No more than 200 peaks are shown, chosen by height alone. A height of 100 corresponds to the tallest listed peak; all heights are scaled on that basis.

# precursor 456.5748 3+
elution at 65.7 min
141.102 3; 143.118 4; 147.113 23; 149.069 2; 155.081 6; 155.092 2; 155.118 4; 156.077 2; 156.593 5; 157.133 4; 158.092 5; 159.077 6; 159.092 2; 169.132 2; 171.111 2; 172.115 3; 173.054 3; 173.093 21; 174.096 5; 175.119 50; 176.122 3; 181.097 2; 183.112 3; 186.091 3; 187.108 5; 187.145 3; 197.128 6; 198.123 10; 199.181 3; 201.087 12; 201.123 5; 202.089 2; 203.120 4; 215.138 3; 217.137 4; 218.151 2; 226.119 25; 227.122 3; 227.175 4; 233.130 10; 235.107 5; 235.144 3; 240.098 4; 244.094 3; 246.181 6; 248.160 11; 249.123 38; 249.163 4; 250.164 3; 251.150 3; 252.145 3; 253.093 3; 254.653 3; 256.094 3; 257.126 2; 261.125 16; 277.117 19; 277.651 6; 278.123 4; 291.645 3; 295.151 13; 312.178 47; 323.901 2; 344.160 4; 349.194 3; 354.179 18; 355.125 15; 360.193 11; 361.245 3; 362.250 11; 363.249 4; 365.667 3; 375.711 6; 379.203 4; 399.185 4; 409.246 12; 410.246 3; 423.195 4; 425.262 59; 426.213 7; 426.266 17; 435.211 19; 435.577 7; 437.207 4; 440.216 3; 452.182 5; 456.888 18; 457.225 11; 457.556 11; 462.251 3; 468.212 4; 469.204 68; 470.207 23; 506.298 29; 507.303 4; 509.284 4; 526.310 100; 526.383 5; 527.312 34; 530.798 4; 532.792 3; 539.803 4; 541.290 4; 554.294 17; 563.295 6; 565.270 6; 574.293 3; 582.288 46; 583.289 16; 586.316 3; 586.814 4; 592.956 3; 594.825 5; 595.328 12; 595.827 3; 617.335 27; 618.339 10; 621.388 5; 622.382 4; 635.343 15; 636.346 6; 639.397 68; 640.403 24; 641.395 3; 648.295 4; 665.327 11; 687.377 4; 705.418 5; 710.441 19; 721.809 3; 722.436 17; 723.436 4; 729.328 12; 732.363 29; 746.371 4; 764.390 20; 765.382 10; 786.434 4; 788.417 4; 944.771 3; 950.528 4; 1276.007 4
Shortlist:
1. PQQDLM[Oxidation]LTIHR [99%]
Monoisotopic mass: 1366.7027 Da
Mass error: -0.1 ppm
Share of listed intensity explained: 51%
Backbone bonds with an ion: 9 of 10
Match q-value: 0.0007
Neutral mass: 1366.703 Da
Order not shown by the fragments: P1-Q2
Fragment assignments: 156.593 (y2++), 158.092 (y1-NH3), 175.119 (y1), 176.122 (y1 isotope), 187.145 (internal-LT-CO), 197.128 (internal-LT-H2O), 198.123 (a2), 215.138 (internal-LT), 226.119 (b2), 227.122 (b2 isotope), 244.094 (internal-QD), 251.150 (internal-IH), 254.653 (y4-H2O++), 257.126 (internal-QQ), 295.151 (y2-NH3), 312.178 (y2), 354.179 (b3), 425.262 (y3), 426.266 (y3 isotope), 452.182 (b4-NH3), 469.204 (b4), 470.207 (b4 isotope), 509.284 (y4-NH3), 526.310 (y4), 527.312 (y4 isotope), 554.294 (a5), 563.295 (y9-NH3++), 565.270 (b5-NH3), 582.288 (b5), 583.289 (b5 isotope), 621.388 (y5-H2O), 639.397 (y5), 640.403 (y5 isotope), 665.327 (b6-CH4SO), 722.436 (y6-CH4SO), 723.436 (y6-CH4SO isotope), 729.328 (b6), 786.434 (y6)

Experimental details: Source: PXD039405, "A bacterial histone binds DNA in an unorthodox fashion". The sample: organism: Bdellovibrio bacteriovorus; material: cells; extract: whole cell extract; method: Q Exactive, HCD, 120 min gradient. Proteolysis was carried out with trypsin. Fragmentation: HCD.